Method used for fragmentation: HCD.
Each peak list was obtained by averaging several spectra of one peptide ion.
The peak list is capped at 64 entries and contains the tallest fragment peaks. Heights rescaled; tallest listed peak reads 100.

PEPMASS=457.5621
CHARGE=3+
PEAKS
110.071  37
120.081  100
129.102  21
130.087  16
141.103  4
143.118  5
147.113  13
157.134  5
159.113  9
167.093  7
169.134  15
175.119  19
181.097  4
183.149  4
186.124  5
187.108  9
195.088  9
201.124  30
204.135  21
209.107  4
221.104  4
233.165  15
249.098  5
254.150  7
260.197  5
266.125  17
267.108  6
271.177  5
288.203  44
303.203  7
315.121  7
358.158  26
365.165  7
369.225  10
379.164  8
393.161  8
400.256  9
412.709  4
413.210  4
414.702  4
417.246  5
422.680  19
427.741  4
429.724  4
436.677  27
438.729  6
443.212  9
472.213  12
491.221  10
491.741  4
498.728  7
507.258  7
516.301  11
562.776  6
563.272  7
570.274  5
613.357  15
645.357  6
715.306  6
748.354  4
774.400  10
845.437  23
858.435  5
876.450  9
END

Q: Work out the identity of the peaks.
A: 147.113 y1+; 204.135 y2+; 303.203 y3+; 400.256 y4+; 876.450 y8+; 438.729 y8++; 507.258 y9++; 358.158 b3+; 436.677 b7++; 129.102 y1-H2O+; 130.087 y1-NH3+; 186.124 y2-H2O+; 187.108 y2-NH3+; 858.435 y8-H2O+; 429.724 y8-H2O++; 562.776 y10-H2O++; 563.272 y10-NH3++; 201.124 a2+; 254.150 int. PVG; 110.071 imm. H

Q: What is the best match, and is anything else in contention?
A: DLEHPIEVPVGK and a potassium ion in place of a proton (+37.956 Da), position not fixed by the fragments - 0.99